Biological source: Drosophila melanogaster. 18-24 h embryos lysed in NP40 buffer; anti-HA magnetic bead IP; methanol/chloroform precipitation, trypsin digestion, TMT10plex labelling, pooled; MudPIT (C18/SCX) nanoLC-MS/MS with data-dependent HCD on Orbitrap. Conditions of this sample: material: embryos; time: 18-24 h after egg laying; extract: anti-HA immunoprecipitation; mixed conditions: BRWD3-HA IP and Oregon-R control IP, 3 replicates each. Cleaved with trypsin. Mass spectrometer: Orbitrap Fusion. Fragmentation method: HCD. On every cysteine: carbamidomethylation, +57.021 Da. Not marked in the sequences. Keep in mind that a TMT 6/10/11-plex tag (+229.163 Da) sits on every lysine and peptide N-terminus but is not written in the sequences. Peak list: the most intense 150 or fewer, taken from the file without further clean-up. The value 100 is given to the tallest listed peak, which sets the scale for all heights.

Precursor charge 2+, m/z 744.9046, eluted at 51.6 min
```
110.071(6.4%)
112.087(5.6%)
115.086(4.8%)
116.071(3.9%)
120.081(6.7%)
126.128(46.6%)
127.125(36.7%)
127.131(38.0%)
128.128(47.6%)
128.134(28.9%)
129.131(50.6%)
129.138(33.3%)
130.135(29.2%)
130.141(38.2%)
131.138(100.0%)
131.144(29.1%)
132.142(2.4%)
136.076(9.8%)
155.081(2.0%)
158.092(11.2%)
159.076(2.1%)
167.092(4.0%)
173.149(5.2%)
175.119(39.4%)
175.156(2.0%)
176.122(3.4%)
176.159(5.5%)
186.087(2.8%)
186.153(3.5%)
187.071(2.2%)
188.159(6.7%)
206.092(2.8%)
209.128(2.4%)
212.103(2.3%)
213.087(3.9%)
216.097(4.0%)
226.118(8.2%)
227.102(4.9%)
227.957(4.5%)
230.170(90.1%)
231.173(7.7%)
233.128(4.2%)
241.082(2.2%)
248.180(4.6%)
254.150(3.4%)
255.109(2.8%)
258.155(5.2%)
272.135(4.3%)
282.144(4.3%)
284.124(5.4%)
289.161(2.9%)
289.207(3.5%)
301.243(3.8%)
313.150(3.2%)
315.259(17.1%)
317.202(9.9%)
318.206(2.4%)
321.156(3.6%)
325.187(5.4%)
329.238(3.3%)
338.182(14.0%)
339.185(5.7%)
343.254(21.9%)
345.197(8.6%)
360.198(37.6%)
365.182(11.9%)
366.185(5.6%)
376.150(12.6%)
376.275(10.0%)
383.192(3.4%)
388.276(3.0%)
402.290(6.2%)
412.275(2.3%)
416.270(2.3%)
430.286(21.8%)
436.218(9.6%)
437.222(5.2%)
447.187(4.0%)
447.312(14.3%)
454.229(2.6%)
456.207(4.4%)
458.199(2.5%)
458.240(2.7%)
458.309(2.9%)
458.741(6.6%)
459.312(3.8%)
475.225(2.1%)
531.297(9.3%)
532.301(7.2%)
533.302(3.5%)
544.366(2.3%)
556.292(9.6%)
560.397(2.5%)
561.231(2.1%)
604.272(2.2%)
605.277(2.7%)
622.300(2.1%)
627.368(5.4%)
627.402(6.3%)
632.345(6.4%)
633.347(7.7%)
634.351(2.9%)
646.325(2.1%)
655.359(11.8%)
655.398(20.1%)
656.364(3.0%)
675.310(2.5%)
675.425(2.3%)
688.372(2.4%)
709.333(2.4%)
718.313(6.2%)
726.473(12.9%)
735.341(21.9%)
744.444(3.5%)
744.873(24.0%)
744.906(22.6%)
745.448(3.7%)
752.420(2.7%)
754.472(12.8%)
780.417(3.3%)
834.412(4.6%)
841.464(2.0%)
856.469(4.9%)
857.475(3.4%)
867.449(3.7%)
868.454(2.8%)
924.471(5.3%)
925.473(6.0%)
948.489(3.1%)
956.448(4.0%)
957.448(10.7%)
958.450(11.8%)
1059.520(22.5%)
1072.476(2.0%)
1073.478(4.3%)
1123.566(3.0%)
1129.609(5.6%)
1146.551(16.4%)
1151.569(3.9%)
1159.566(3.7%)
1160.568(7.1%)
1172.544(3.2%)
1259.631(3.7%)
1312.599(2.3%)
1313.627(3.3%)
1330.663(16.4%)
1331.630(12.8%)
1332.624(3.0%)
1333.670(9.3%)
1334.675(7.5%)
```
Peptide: LSPQVPYDANR [near certain]
Elemental formula: C63[13C]4H106N17[15N]O20; Monoisotopic mass: 1487.7935 Da; Error: +0.7 ppm; Explained intensity: 64%; Bonds covered: 8 of 10; Protein: Ribosomal RNA processing protein 1 homolog (Nnp-1, Q9VJZ7); Protein positions: 647-657; Precursor neutral mass: 1487.795 Da; Order taken from the database: P3-Q4, P6-Y7
Fragment matches: reporter ion (131.14), cleaved tag (230.17), reporter ion (129.13), reporter ion (128.13), reporter ion (126.13), y1+ (175.12), reporter ion (130.14), reporter ion (127.13), y3+ (360.20), reporter ion (127.13), reporter ion (129.14), reporter ion (130.14), reporter ion (131.14), reporter ion (128.13), prec++ (744.91), y9+ (1059.52), y6+ (735.34), b1+ (343.25), b2+ (430.29), b4+ (655.40), a1+ (315.26), y10+ (1146.55), a5+ (726.47), b5+ (754.47), int(PYD) (376.15), y1-NH3+ (158.09), immonium Y (136.08), cleaved tag 13C (231.17), a4+ (627.40), a2+ (402.29), y6-NH3+ (718.31), immonium R-NH3 (112.09), b8+ (1129.61), int(PQV) (325.19), y7+ (834.41), y2-NH3+ (272.14), int(PYDA) (447.19), y1+ 13C (176.12), int(SPQ) (313.15), y2+ (289.16), y4-NH3+ (458.20), reporter ion 13C (132.14), b2-H2O+ (412.28), int(PYDAN) (561.23), y4+ (475.23)